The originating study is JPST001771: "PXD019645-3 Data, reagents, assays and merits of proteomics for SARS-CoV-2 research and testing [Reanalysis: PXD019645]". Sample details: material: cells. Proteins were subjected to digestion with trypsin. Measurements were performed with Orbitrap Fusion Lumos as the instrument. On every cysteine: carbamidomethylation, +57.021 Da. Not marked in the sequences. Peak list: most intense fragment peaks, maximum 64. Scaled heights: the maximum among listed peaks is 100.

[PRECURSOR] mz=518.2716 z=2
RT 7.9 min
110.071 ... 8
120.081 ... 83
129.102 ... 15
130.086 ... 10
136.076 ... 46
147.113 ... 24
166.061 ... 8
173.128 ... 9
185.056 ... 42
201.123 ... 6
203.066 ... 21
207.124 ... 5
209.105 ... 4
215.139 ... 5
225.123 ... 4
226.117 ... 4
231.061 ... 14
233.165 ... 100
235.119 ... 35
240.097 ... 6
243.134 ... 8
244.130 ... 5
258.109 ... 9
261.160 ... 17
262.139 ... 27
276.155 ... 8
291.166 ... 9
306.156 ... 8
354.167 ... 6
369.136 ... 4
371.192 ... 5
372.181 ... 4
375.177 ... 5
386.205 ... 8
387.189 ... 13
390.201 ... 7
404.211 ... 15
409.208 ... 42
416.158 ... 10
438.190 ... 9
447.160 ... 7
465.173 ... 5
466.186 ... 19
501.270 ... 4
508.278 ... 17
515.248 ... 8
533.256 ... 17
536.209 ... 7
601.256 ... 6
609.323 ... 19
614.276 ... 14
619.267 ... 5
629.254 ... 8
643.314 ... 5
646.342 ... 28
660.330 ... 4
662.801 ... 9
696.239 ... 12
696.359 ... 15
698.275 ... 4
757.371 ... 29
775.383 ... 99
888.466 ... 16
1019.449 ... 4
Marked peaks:
147.11	y1 +K
276.16	y2 +E
404.21	y3 +Q
533.26	y4 +E
646.34	y5 +L
775.38	y6 +E
888.47	y7 +I
261.16	b2 +FI
390.20	b3 +E
129.10	y1-H2O
130.09	y1-NH3
386.21	y3-H2O
387.19	y3-NH3
515.25	y4-H2O
757.37	y6-H2O
233.17	a2
215.14	internal IE-CO
225.12	internal IE-H2O
240.10	internal EQ-H2O
243.13	internal IE
258.11	internal EQ
371.19	internal LEQ
120.08	immonium F
Best hit: FIELEQEK (prob. 99%)
Error: +0.2 ppm
Backbone bonds with an ion: 7 of 7
Neutral mass: 1034.529 Da
Order taken from the database: none